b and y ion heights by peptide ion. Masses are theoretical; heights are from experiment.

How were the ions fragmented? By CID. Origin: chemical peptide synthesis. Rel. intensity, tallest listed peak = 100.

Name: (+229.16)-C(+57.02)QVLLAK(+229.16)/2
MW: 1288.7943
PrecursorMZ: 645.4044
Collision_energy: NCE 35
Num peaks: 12
376.276 47 y_1
390.201 28 b_1
447.313 69 y_2
518.259 41 b_2
560.397 54 y_3
617.328 100 b_3
673.481 57 y_4
730.412 56 b_4
772.549 27 y_5
843.496 47 b_5
900.608 27 y_6
914.533 34 b_6

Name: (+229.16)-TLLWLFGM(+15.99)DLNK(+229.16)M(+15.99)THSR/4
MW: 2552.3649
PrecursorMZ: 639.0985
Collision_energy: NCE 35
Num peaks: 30
262.151 2 y_2
399.210 3 y_3
411.231 14 y_8+++
444.302 4 b_2
449.573 1 y_9+++
498.585 4 y_10+++
500.258 3 y_4
502.779 5 y_6++
517.592 15 y_11+++
557.386 29 b_3
559.801 9 y_7++
566.615 32 y_12+++
616.343 11 y_8++
647.293 2 y_5
666.336 6 y_14+++
673.856 13 y_9++
743.465 68 b_4
747.374 19 y_10++
764.748 5 b_15+++
775.884 46 y_11++
793.758 4 b_16+++
849.419 100 y_12++
856.549 43 b_5
905.961 16 y_13++
954.047 1 b_12++
999.000 2 y_14++
1003.618 6 b_6
1004.551 3 y_6
1060.639 1 b_7
1322.702 3 b_9

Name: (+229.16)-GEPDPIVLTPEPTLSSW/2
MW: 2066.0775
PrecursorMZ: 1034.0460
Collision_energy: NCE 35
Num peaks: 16
416.234 3 b_2
628.314 14 b_4
690.346 17 y_6
819.388 2 y_7
838.451 32 b_6
916.441 89 y_8
937.519 42 b_7
1017.489 67 y_9
1050.603 100 b_8
1130.573 28 y_10
1151.651 99 b_9
1229.641 23 y_11
1377.746 16 b_11
1439.778 2 y_13
1651.858 2 y_15
1688.931 2 b_14

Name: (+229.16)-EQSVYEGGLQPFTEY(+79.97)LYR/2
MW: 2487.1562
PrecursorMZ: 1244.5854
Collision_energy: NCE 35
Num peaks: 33
359.213 4 b_1
487.271 6 b_2
574.303 12 b_3
648.787 3 y_9++
673.372 27 b_4
694.296 14 y_4
705.329 4 y_10++
733.839 3 y_11++
823.339 6 y_5
836.435 23 b_5
908.403 3 y_14++
924.386 16 y_6
957.937 4 y_15++
965.478 54 b_6
1001.453 5 y_16++
1022.499 20 b_7
1065.483 5 y_17++
1071.455 8 y_7
1079.521 26 b_8
1168.507 100 y_8
1192.605 61 b_9
1296.566 3 y_9
1320.663 80 b_10
1409.650 7 y_10
1417.716 2 b_11
1466.672 7 y_11
1523.693 32 y_12
1564.785 12 b_12
1652.736 5 y_13
1665.832 3 b_13
1794.875 7 b_14
1815.799 21 y_14
1914.867 5 y_15

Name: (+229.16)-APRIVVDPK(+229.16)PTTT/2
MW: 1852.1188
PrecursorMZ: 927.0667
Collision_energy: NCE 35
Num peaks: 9
717.964 11 b_9++
766.514 1 b_5
776.472 2 y_5
817.014 2 b_11++
865.582 3 b_6
867.538 3 b_12++
873.524 72 y_6
980.609 100 b_7
1434.920 1 b_9

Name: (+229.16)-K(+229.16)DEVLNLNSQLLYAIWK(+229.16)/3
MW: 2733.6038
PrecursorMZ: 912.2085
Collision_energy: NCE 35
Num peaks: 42
351.731 5 b_2++
376.276 21 y_1
416.252 4 b_3++
455.273 1 y_5++
522.329 3 b_5++
562.355 84 y_2
568.357 2 y_7++
579.350 9 b_6++
587.428 2 b_1
632.387 5 y_8++
635.892 14 b_7++
675.439 47 y_3
692.914 17 b_8++
702.455 4 b_2
732.924 1 y_10++
736.430 13 b_9++
746.476 43 y_4
800.459 59 b_10++
831.498 4 b_3
846.488 7 y_12++
857.001 86 b_11++
903.030 12 y_13++
913.543 4 b_12++
930.566 2 b_4
995.075 80 b_13++
1017.085 2 y_15++
1022.624 30 y_6
1030.593 62 b_14++
1043.650 6 b_5
1074.599 2 y_16++
1087.135 100 b_15++
1135.708 11 y_7
1157.693 6 b_6
1180.175 24 b_16++
1263.766 4 y_8
1270.777 4 b_7
1350.798 5 y_9
1384.820 3 b_8
1464.841 3 y_10
1577.925 2 y_11
1599.911 1 b_10
1691.968 1 y_12

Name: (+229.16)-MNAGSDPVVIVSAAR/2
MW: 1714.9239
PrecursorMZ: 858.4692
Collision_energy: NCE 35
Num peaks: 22
361.211 6 b_1
404.225 2 y_4
475.254 9 b_2
503.294 3 y_5
546.291 6 b_3
603.312 4 b_4
616.378 4 y_6
690.344 4 b_5
715.446 4 y_7
805.371 93 b_6
814.515 1 y_8
911.567 100 y_9
1001.492 9 b_8
1026.594 3 y_10
1100.561 8 b_9
1113.626 3 y_11
1170.648 11 y_12
1213.645 4 b_10
1241.685 6 y_13
1312.713 3 b_11
1355.728 11 y_14
1541.819 3 b_14

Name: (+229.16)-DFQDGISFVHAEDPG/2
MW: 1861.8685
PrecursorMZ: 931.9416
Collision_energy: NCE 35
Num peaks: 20
345.197 1 b_1
620.324 2 b_3
625.258 3 y_6
686.312 1 y_13++
688.346 10 b_10++
724.326 12 y_7
735.351 12 b_4
759.847 2 y_14++
788.386 10 b_12++
792.373 2 b_5
845.899 100 b_13++
894.426 3 b_14++
905.457 6 b_6
958.427 1 y_9
992.489 3 b_7
1128.532 3 y_11
1139.557 5 b_8
1238.625 18 b_9
1375.684 1 b_10
1518.686 1 y_14

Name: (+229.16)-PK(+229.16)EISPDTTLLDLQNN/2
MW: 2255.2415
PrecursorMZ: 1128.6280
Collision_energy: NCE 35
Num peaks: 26
488.246 1 y_4
663.887 2 b_8++
684.481 4 b_2
714.411 7 b_9++
716.357 1 y_6
770.953 17 b_10++
813.523 7 b_3
827.495 23 b_11++
829.441 1 y_7
885.008 100 b_12++
926.608 12 b_4
941.551 25 b_13++
1005.580 33 b_14++
1013.640 15 b_5
1031.537 2 y_9
1062.601 28 b_15++
1110.692 6 b_6
1225.719 16 b_7
1243.616 3 y_11
1326.767 3 b_8
1330.649 2 y_12
1427.815 4 b_9
1540.899 6 b_10
1653.983 7 b_11
1769.010 4 b_12
1882.094 3 b_13

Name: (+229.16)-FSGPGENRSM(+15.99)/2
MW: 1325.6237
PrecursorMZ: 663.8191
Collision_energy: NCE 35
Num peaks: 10
377.239 33 b_1
464.271 17 b_2
521.292 33 b_3
523.229 67 y_4
537.780 50 b_8++
581.296 67 b_9++
804.409 100 b_6
806.346 17 y_7
918.452 17 b_7
950.400 33 y_9

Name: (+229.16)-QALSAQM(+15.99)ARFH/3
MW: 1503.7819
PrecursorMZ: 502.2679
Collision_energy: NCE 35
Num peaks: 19
156.077 11 y_1
303.145 5 y_2
339.163 8 y_5++
358.229 5 b_1
403.192 8 y_6++
429.266 27 b_2
438.711 8 y_7++
459.246 11 y_3
530.283 35 y_4
542.350 35 b_3
601.829 43 b_9++
629.382 43 b_4
675.364 100 b_10++
677.319 38 y_5
700.419 24 b_5
805.377 11 y_6
828.478 11 b_6
876.414 3 y_7
963.447 3 y_8

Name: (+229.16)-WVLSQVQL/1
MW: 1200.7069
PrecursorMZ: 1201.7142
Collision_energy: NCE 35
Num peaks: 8
416.250 2 b_1
487.287 5 y_4
515.318 15 b_2
628.402 21 b_3
715.434 5 b_4
843.493 19 b_5
942.561 37 b_6
1070.620 100 b_7